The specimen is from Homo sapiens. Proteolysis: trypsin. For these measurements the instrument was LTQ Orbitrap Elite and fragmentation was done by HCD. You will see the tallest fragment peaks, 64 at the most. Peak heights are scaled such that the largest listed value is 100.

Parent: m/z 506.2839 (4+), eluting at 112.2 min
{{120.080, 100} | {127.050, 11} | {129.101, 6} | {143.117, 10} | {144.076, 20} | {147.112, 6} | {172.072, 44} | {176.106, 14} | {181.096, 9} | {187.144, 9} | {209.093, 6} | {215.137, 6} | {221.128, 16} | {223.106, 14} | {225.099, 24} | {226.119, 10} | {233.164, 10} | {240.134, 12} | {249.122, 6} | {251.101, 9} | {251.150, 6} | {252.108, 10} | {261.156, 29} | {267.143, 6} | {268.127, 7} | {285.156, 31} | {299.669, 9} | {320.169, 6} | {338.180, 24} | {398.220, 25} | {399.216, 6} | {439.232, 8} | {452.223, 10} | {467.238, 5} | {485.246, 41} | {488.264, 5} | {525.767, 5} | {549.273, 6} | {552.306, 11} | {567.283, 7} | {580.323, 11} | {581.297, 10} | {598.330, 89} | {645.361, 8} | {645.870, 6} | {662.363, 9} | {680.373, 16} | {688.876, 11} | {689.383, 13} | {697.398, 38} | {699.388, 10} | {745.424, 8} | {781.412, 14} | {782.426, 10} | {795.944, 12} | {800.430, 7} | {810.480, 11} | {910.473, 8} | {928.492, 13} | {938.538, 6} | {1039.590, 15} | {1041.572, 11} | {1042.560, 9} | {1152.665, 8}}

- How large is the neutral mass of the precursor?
  (m/z − 1.00728) × 4 = 2021.106 Da.

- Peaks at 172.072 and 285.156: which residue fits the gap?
  Measured gap 113.084 versus residue mass 113.084: a match to leucine or isoleucine (L/I).

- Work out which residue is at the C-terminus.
  Lysine, K.

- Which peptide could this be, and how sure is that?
  1) NGLFTLSHITQLVLSHNK | secure, 99%

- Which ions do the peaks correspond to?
  F immonium 120.080
y5 598.330
b2 172.072
y4 485.246
y6 697.398
b3 285.156
y2 261.156
internal LSH 338.180
internal SH 225.099
a2 144.076
y6-NH3 680.373
internal FT-CO 221.128
y9 1039.590
y12++ isotope 689.383
y14++ 795.944
y12++ 688.876
y7 810.480
y5-H2O 580.323
internal LSHN 452.223
y5-NH3 581.297
internal HN 252.108
internal TL-CO 187.144
y5++ 299.669
internal TLSH 439.232
y11++ 645.361
y13++ 745.424
y10 1152.665
b3-NH3 268.127
y8 938.538
internal HI 251.150
internal LSH-H2O 320.169
y1 147.112
internal FT 249.122
internal TL 215.137
b3-H2O 267.143
y1-H2O 129.101
y4-H2O 467.238